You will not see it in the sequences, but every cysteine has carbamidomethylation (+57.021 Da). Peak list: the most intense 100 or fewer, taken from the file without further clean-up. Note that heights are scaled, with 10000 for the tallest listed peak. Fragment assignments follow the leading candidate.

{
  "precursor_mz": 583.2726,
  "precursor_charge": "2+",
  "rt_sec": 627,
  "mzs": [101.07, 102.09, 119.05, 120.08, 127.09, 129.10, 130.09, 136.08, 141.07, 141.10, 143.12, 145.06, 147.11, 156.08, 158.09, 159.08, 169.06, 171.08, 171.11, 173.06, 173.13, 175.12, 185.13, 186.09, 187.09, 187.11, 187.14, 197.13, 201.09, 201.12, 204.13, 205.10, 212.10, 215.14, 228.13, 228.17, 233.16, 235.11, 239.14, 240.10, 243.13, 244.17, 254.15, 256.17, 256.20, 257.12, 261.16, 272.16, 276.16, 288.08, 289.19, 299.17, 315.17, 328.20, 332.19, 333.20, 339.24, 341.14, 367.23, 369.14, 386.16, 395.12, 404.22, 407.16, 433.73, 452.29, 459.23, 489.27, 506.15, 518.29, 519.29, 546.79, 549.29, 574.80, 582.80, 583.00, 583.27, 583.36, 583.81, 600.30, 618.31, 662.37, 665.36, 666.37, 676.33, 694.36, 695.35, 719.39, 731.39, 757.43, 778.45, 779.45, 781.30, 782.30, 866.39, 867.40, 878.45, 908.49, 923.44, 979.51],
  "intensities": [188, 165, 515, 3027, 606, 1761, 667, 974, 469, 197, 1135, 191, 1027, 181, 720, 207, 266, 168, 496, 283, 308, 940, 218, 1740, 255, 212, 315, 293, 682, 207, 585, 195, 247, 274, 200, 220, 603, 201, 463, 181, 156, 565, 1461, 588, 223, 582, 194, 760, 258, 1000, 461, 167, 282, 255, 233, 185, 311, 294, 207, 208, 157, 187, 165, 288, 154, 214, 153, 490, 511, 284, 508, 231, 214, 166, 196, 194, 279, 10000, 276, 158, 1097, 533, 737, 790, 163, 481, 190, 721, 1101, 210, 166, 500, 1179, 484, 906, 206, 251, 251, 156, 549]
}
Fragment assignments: 120.08 -> imm(F); 129.10 -> y1-H2O; 130.09 -> y1-NH3; 145.06 -> a2; 147.11 -> y1; 173.06 -> b2; 201.12 -> y2-NH3; 272.16 -> y3-NH3; 288.08 -> b3; 289.19 -> y3; 489.27 -> y5; 600.30 -> y6-H2O; 618.31 -> y6; 731.39 -> y7; 878.45 -> y8
Match: GDDFIEAEAAK
Match confidence: 99%
Theoretical neutral mass: 1164.5299 Da
Intensity explained: 22%
Source protein: Proliferation-associated protein A (prlA, Q1ZXG4)
Protein positions: 59-69
Taxon: Dictyostelium discoideum
Cleavage: one end was not made by the enzyme
Residues the ladder does not order: G1-D2, A7-E8

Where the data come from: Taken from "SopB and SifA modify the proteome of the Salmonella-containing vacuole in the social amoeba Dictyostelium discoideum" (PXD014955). The study's record names Dictyostelium discoideum and Salmonella enterica subsp. enterica serovar Typhimurium str. 14028S. Recorded for this sample: fraction: gel slice 6. Protease: trypsin. The measurements used Q Exactive as the mass spectrometer and HCD for fragmentation.